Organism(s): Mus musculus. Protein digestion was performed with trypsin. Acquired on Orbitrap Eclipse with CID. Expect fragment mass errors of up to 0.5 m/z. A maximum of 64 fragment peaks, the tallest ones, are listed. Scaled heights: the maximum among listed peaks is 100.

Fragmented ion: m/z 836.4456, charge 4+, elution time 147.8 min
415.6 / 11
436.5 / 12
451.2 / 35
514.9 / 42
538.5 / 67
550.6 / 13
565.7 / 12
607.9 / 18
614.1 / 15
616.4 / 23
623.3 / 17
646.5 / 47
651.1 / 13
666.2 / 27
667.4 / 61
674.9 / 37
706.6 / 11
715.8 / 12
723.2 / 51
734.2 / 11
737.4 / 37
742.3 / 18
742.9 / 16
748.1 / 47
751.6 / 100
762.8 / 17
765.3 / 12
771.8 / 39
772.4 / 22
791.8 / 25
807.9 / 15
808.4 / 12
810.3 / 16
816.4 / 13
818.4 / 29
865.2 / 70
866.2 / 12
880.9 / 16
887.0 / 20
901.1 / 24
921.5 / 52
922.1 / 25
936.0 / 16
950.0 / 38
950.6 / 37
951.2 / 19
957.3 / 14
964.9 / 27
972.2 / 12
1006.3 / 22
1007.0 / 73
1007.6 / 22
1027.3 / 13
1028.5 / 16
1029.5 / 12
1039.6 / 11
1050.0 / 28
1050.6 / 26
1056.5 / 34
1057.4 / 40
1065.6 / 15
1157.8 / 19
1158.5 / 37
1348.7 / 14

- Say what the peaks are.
  451.2 (y1+); 538.5 (y2+); 667.4 (y3+); 1028.5 (y6+); 514.9 (y6++); 723.2 (y10++); 751.6 (y11++); 807.9 (y12++); 901.1 (y14++); 1065.6 (y17++); 436.5 (b1+); 646.5 (b3+); 865.2 (b13++); 921.5 (b14++); 950.0 (b15++); 1007.0 (b16++); 1050.0 (b17++); 1158.5 (b19++); 1029.5 (y6+ isotope)

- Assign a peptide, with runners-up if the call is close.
  (tmtpro)-MPIPELDLSELEGLGLSDTPTYESK(tmtpro)
Estimated probability: 99%